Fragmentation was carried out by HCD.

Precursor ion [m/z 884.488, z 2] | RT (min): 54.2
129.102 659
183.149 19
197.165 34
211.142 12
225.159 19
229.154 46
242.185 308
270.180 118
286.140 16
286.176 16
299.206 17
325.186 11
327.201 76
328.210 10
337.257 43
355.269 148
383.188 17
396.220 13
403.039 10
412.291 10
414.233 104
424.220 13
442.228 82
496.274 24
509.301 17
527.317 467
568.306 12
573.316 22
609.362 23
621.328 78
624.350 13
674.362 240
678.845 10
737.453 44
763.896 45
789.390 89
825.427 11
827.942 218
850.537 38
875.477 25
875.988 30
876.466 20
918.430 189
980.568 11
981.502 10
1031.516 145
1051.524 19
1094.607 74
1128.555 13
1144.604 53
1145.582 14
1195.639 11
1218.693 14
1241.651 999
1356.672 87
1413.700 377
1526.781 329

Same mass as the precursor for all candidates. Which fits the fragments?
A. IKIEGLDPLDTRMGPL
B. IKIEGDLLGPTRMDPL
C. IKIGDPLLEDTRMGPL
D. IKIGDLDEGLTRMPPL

C
The b and y ions that match come to 13 for A, 7 for B, 23 for C and 14 for D.

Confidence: confident, 99%
Explained peaks: y2-H2O 211.142 | b2-NH3 225.159 | y2 229.154 | b2 242.185 | internal-IGD 286.140 | y3 286.176 | internal-KIG 299.206 | b3-H2O 337.257 | b3 355.269 | internal-IGDP 383.188 | b4 412.291 | internal-KIGD 414.233 | b5 527.317 | y5 573.316 | y11++ 621.328 | y6 674.362 | y12++ 678.845 | b7 737.453 | y14++ 763.896 | y7 789.390 | y15++ 827.942 | b8 850.537 | precursor-H2O++ 875.477 | y8 918.430 | y9 1031.516 | b10 1094.607 | y10 1144.604 | y11 1241.651 | y12 1356.672 | y13 1413.700 | y14 1526.781